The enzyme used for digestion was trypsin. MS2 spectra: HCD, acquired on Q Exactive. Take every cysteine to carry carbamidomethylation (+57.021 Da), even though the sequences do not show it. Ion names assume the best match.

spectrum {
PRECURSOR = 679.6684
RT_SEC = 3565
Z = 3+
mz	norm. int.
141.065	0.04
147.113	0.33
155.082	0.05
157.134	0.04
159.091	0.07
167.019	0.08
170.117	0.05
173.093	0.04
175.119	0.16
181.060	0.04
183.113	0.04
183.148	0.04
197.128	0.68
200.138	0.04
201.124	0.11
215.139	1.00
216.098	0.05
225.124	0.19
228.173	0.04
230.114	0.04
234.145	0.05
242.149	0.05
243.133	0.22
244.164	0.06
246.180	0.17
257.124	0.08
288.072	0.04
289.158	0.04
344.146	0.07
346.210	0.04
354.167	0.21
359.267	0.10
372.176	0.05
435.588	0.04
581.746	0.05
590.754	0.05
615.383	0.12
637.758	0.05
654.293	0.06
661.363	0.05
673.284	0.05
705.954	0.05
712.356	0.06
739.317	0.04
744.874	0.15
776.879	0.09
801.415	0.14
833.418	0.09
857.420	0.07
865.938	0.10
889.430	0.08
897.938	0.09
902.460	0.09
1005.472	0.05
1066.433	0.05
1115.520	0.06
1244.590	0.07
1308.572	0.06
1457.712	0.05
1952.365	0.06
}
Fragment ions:
215.139 a2
147.113 y1
243.133 b2
354.167 b3-H2O
225.124 b2-H2O
246.180 y2
744.874 y13-CH4SO^2
801.415 y14-CH4SO^2
615.383 y6
359.267 y3
865.938 y15-CH4SO^2
897.938 y15^2
833.418 y14^2
776.879 y13^2
889.430 y15-NH3^2
257.124 internal-GAQ
712.356 y12^2
244.164 y4^2
372.176 b3
242.149 internal-QL
228.173 y2-H2O
Sequences that fit:
- EIELEDRFENM[Oxidation]GAQLVK, confident, 99%
Mods: oxidation on M11; Elemental formula: C87H141N23O31S; Calculated mass: 2035.9885 Da; Observed mass: 2035.983 Da